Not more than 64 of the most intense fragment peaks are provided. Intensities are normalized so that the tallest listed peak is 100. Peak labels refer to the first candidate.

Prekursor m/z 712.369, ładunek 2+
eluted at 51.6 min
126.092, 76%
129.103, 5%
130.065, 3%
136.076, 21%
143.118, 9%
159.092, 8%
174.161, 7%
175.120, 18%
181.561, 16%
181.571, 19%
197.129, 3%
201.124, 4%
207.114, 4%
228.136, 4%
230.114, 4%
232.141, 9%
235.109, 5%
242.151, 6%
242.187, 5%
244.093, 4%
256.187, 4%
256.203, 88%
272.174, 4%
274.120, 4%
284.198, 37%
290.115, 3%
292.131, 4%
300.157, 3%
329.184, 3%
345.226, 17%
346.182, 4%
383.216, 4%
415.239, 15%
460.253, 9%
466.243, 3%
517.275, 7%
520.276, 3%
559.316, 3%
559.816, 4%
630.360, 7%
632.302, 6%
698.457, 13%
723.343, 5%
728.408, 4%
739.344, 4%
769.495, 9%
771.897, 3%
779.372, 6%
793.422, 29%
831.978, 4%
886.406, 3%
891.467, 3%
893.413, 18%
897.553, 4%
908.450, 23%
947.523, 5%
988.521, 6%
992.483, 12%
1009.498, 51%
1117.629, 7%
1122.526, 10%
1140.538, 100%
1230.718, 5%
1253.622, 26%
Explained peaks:
ion	m/z
immonium K(ac)-NH3	126.092
immonium Y	136.076
a1+	143.118
y1+	175.120
y2+	232.141
a2+	256.203
b2+	284.198
y3+	345.226
internal LMT	346.182
b3+	415.239
y4+	460.253
y5+	630.360
y6+	793.422
y7+	908.450
y8+	1009.498
y9-H2O+	1122.526
y9+	1140.538
y10+	1253.622
Best match: K[+42.0106]LMTDYK[+42.0106]DIGR
Estimated confidence: 0.90
Modified residues: acetylation on K1 and acetylation on K7; Theoretical neutral mass: 1422.7177 Da; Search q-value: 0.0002; Protein match: Proteasome activator BLM10 (BLM10, P43583); Protein positions: 1352-1362; Taxon: Saccharomyces cerevisiae; Observed mass: 1422.723 Da; Residues whose order the peaks leave open: none

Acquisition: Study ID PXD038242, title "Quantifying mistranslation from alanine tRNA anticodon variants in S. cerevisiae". Species sampled: Saccharomyces cerevisiae. The study measures how much alanine is wrongly incorporated into yeast proteins when cells express one of 57 alanine tRNAs with altered anticodons. Each strain carries a single-copy plasmid with one tRNA variant under doxycycline induction, and the proteome is analysed by LC-MS/MS to detect substitutions of the codon-specified amino acid by alanine. Experimental condition: material: cells; medium: medium lacking leucine and uracil. The protease used was trypsin. Spectra were recorded on Orbitrap Eclipse using HCD fragmentation.